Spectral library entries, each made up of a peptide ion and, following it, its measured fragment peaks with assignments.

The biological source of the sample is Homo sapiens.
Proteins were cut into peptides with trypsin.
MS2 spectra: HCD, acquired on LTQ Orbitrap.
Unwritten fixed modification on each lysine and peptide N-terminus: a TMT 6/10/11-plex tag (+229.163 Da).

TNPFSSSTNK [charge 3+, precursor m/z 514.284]
[110.07, 7] [116.07, 2] [120.08, 9][Imm-F] [136.08, 2]
[143.08, 1] [147.08, 2][int(SS-CO)] [157.06, 2][int(SS-H2O)] [157.13, 1]
[161.09, 1] [171.08, 2] [175.07, 2][int(SS)] [175.12, 3]
[175.16, 2] [188.16, 1] [216.14, 1] [217.13, 5]
[229.17, 1] [230.17, 27][whole tag] [248.18, 6] [249.15, 2]
[271.66, 4] [303.22, 2][a(1)] [313.24, 2] [314.15, 2][int(PFS-H2O)]
[321.69, 2] [322.68, 1] [330.27, 2] [331.20, 1]
[331.22, 5][b(1)] [332.16, 1][int(PFS)] [371.19, 1] [376.28, 17][y(1)]
[388.71, 2] [393.23, 1] [400.24, 1] [401.24, 2]
[417.27, 6][a(2)] [427.25, 3][b(2)-H2O] [444.26, 4] [445.26, 100][b(2)]
[472.30, 1] [473.29, 3][y(2)-NH3] [490.32, 16][y(2)] [542.31, 3][b(3)]
[574.34, 1][y(3)-NH3] [591.37, 10][y(3)] [601.34, 1] [642.38, 4]
[661.39, 5][a(4)] [678.40, 5][y(4)] [689.38, 6][b(4)] [729.41, 1]
[748.42, 2][a(5)] [758.40, 4][b(5)-H2O] [765.43, 4][y(5)] [776.42, 3][b(5)]
[816.44, 2] [835.45, 1][a(6)] [845.44, 1][b(6)-H2O] [852.46, 5][y(6)]
[863.45, 1][b(6)]
Est. probability: 0.99

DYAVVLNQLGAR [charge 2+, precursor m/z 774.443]
[110.07, 46] [112.09, 6][Imm-R-NH3] [115.09, 5] [120.08, 20]
[136.08, 13][Imm-Y] [147.06, 17] [158.09, 11][y(1)-NH3] [159.09, 5]
[169.10, 4] [175.12, 29][y(1)] [175.16, 4] [176.16, 8]
[183.15, 7] [188.16, 12] [230.17, 100][whole tag] [243.11, 4]
[248.18, 45] [273.21, 10] [286.15, 4][y(3)-NH3] [287.19, 4]
[301.24, 5] [315.26, 6] [331.22, 4] [343.25, 11]
[345.20, 24][b(1)] [356.19, 5][int(LNQ)] [376.28, 29] [399.23, 5][y(4)-NH3]
[416.26, 4][y(4)] [424.25, 6] [433.30, 4] [447.31, 14]
[456.34, 6] [480.27, 7][a(2)] [508.26, 10][b(2)] [537.34, 5]
[551.30, 5][a(3)] [560.40, 7] [572.32, 5] [579.30, 22][b(3)]
[633.37, 5] [641.34, 7][y(6)-NH3] [650.37, 5][a(4)] [657.46, 19]
[661.36, 4] [678.37, 28][b(4)] [703.37, 6] [728.46, 9]
[771.45, 5][y(7)] [777.43, 18][b(5)] [797.47, 4] [815.48, 10]
[870.52, 10][y(8)] [890.52, 6][b(6)] [961.53, 4] [969.59, 7][y(9)]
[1004.56, 5][b(7)] [1040.62, 7][y(10)] [1203.69, 16][y(11)] [1306.65, 4]
[1318.71, 6] [1389.75, 7] [1390.75, 17] [1391.75, 17]
Est. probability: 0.99

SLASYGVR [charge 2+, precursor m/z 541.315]
[110.07, 33] [112.09, 14][Imm-R-NH3] [115.09, 9] [116.07, 18]
[120.08, 5] [136.08, 70][Imm-Y] [142.10, 9] [157.10, 9][int(GV)]
[157.13, 4] [158.09, 38][y(1)-NH3] [167.08, 4] [173.15, 6]
[175.12, 83][y(1)] [175.16, 7] [186.15, 7] [188.16, 15]
[221.09, 6][int(YG)] [223.11, 5][int(SY-CO)] [229.17, 4] [230.17, 100][whole tag]
[248.18, 21] [251.10, 4][int(SY)] [254.15, 4] [257.16, 9][y(2)-NH3]
[273.21, 5] [274.19, 4][y(2)] [289.21, 13][a(1)] [308.12, 8][int(SYG)]
[314.18, 14][y(3)-NH3] [317.20, 29][b(1)] [331.21, 7][y(3)] [345.20, 5]
[376.28, 19] [379.20, 4] [402.29, 8][a(2)] [430.29, 22][b(2)]
[450.23, 4] [473.33, 5][a(3)] [477.24, 9][y(4)-NH3] [477.32, 5]
[494.27, 7][y(4)] [501.32, 36][b(3)] [508.83, 8] [533.26, 8]
[564.28, 6][y(5)-NH3] [570.35, 17][b(4)-H2O] [581.30, 6][y(5)] [588.36, 53][b(4)]
[652.34, 17][y(6)] [668.33, 5] [671.39, 5] [696.32, 7]
[723.43, 9][a(5)] [733.41, 10][b(5)-H2O] [751.42, 17][b(5)] [765.42, 13][y(7)]
[808.44, 51][b(6)] [852.46, 17] [905.49, 4] [906.48, 9]
[907.48, 13] [909.48, 9] [923.50, 29] [924.50, 56]
Est. probability: 0.99

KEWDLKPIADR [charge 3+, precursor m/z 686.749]
[110.07, 11] [112.09, 7][Imm-R-NH3] [116.07, 7] [155.13, 7]
[156.12, 8] [157.13, 7] [158.09, 9][y(1)-NH3] [158.13, 8]
[159.13, 8] [173.15, 6] [175.12, 91][y(1)] [175.16, 8]
[176.16, 8] [183.15, 7] [186.15, 5] [188.16, 13]
[230.17, 100][whole tag] [248.18, 8] [272.19, 11] [317.20, 8]
[344.74, 5] [358.74, 6][b(2)^2] [376.28, 11] [386.26, 6]
[430.29, 19] [471.35, 7] [509.29, 23][b(4)^2] [521.34, 36][y(7)^2]
[543.37, 16] [554.29, 5][y(5)-NH3] [571.32, 25][y(5)] [586.42, 9]
[587.43, 11][b(1)] [628.71, 7] [630.40, 6] [654.34, 5]
[654.85, 17] [665.90, 5] [667.07, 6] [681.08, 12][precursor-NH3^3]
[716.47, 9][b(2)] [730.47, 7] [744.46, 18][b(6)^2] [745.44, 5]
[860.45, 7] [864.00, 5] [864.50, 6] [867.55, 6]
[884.54, 10][b(3)-H2O] [912.57, 6] [915.54, 6] [942.05, 9]
[942.56, 24][b(10)^2] [950.56, 14] [951.06, 45] [1017.58, 35][b(4)]
[1041.66, 17][y(7)] [1130.66, 5][b(5)] [1147.69, 7] [1330.79, 6]
[1726.98, 6] [1743.98, 10] [1748.00, 5] [1750.00, 5]
Est. probability: 0.99